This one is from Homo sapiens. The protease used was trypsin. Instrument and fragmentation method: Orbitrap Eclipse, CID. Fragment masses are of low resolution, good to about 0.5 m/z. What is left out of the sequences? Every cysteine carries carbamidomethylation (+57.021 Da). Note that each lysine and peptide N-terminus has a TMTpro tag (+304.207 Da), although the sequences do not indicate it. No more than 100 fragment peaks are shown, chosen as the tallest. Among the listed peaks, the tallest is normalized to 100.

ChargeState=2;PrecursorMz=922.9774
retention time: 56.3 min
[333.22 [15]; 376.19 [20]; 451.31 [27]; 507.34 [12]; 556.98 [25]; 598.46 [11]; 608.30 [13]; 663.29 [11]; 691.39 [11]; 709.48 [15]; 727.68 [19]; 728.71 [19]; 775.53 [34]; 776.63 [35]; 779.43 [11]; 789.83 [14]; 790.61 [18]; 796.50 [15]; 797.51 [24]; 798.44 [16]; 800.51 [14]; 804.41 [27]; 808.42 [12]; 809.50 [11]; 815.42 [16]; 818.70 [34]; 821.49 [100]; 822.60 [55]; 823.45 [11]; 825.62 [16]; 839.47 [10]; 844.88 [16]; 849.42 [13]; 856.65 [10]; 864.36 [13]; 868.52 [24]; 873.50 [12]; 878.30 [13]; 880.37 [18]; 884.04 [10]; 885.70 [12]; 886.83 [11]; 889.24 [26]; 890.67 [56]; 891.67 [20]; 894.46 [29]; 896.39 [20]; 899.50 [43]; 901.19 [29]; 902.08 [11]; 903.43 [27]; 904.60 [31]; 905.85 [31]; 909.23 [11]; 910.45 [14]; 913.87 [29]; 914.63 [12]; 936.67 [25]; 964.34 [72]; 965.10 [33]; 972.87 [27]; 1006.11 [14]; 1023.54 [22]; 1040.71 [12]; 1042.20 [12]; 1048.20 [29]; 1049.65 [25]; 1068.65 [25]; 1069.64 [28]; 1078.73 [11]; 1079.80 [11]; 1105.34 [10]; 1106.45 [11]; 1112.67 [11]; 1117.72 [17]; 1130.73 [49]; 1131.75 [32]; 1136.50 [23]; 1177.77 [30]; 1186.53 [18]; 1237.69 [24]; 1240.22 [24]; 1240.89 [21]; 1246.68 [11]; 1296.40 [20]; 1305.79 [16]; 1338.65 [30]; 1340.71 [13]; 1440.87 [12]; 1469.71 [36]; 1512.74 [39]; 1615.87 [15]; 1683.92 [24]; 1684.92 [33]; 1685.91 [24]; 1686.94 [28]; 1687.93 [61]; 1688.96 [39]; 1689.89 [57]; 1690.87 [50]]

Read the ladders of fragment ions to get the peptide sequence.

Precursor neutral mass is 1843.940 Da (m/z 922.9774, charge state 2+).

y ladder (C-terminus first), start = water + proton (19.018):
y(n) 333.22: +314.20 = possibly Q + W (order not shown)
y(n) 796.50: +463.28 = a gap that this step does not resolve
y(n) 1023.54: +227.04 = possibly A + R, or L/I + N, or Q + V (order not shown)
y(n) 1136.50: +112.96 = L/I
y(n) 1237.69: +101.19 = T
y(n) 1338.65: +100.96 = T
y(n) 1469.71: +131.06 = M
Mass difference, last y ion to MH+: 375.24 = A with the terminal +304.21

Take a proton (1.007) as the start and read the b series from the N-terminus:
b1 376.19: +375.18 = A with the terminal +304.21
b2 507.34: +131.15 = M
b3 608.30: +100.96 = T
b4 709.48: +101.18 = T
b6 936.67: +227.19 = possibly A + R, or L/I + N, or Q + V (order not shown)
b7 1049.65: +112.98 = L/I
b8 1177.77: +128.12 = Q
b9 1340.71: +162.94 = Y
b11 1512.74: +172.03 = possibly A + T, or D + G (order not shown)
Delta (MH+ - H2O - last b): 314.20 = possibly Q + W (order not shown)

Joining the ladders at b 936.67 and y 1023.54: 114.26 = N

Sequence with mass gaps: AMTTLNLQY<172.03><314.20>. Mass does not tell L from I, so L stands for either.

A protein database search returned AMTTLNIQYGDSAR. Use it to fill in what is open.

172.03 Da is GD, whose residues add up to 172.048.
314.20 Da is SAR, whose residues add up to 314.170.
Calculated mass 1843.942 Da; observed 1843.940 Da.

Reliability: 99%
Peak labels: 333.22 y3 | 796.50 y7 | 1023.54 y9 | 1136.50 y10 | 1237.69 y11 | 1338.65 y12 | 1469.71 y13 | 376.19 b1 | 507.34 b2 | 608.30 b3 | 709.48 b4 | 936.67 b6 | 1049.65 b7 | 1177.77 b8 | 1340.71 b9 | 1512.74 b11 | 691.39 b4-H2O | 804.41 b5-H2O | 913.87 prec-H2O^2+